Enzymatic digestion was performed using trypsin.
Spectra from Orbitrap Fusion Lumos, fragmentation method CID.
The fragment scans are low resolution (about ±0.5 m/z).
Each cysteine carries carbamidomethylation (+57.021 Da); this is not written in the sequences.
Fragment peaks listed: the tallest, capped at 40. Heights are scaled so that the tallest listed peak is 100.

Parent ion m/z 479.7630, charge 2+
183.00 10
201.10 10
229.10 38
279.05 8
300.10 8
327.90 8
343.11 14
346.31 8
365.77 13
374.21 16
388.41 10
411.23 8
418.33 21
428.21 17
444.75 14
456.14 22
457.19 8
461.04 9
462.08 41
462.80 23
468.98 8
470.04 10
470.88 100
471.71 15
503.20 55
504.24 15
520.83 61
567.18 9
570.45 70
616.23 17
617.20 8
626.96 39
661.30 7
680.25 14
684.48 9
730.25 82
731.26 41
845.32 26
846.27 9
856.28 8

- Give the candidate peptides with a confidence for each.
  * IDNIENLK (prob. 95%)

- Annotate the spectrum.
  201.10 [a(2)]; 229.10 [b(2)]; 343.11 [b(3)]; 365.77 [y(6)++]; 374.21 [y(3)]; 428.21 [a(4)]; 456.14 [b(4)]; 457.19 [b(4) iso1]; 470.88 [p-H2O++]; 503.20 [y(4)]; 504.24 [y(4) iso1]; 567.18 [b(5)-H2O]; 616.23 [y(5)]; 617.20 [y(5) iso1]; 730.25 [y(6)]; 731.26 [y(6) iso1]; 845.32 [y(7)]; 846.27 [y(7) iso1]

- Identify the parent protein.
  Uncharacterized protein (PIBRA_LOCUS4219, A0A9P0X7C0, Pieris brassicae), residues 25 to 32; it is shared, with other genes numbering 2.